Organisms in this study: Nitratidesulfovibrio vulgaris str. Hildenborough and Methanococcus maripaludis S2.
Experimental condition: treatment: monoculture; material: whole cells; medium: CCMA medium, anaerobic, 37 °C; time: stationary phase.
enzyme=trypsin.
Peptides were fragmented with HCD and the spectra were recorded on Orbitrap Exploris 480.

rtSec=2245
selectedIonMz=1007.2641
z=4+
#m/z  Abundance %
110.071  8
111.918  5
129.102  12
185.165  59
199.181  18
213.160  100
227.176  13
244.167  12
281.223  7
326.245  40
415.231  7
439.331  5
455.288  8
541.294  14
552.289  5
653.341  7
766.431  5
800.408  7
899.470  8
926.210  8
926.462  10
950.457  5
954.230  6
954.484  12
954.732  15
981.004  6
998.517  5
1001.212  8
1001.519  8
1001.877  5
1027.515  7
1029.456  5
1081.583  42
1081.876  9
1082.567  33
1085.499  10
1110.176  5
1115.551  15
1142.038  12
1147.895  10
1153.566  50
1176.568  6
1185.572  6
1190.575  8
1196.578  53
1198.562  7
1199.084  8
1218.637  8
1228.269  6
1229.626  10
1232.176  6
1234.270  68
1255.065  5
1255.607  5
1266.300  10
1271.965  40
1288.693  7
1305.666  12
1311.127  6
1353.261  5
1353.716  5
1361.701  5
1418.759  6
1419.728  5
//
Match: VLILENTYQTTERDEFIYHELISHPALFTHGNPK [high]
Formula: C184H277N47O55; Mass error: -1.2 ppm; Cleavages seen: 19 of 33; Source protein: Polyamine aminopropyltransferase (speE, Q6LWX0); Position in protein: 46-79; Species: Methanococcus maripaludis; Precursor neutral mass: 4025.027 Da; Residues the ladder does not order: V1-L2, Q9-I17, H19-E20, P25-L27, G31-N32, P33-K34
Ion assignments: 213.160 = b2; 1234.270 = y31 3+; 185.165 = a2; 1196.578 = y30 3+; 1153.566 = y29 3+; 1081.583 = y10; 326.245 = b3; 1271.965 = y32 3+; 199.181 = int(LI-CO); 1115.551 = y28 3+; 954.732 = y32 4+ 2nd isotope; 541.294 = y10 2+; 227.176 = int(LI); 1305.666 = y12; 954.484 = y32 4+ isotope; 244.167 = y2; 129.102 = y1-H2O; 1081.876 = y27 3+; 1218.637 = y11; 899.470 = y16 2+; 110.071 = imm. H; 800.408 = y7; 415.231 = y4; 653.341 = y6; 1027.515 = y26 3+; 954.230 = y32 4+; 981.004 = y17 2+; 1418.759 = y13; 439.331 = b4; 552.289 = y5; 766.431 = y14 2+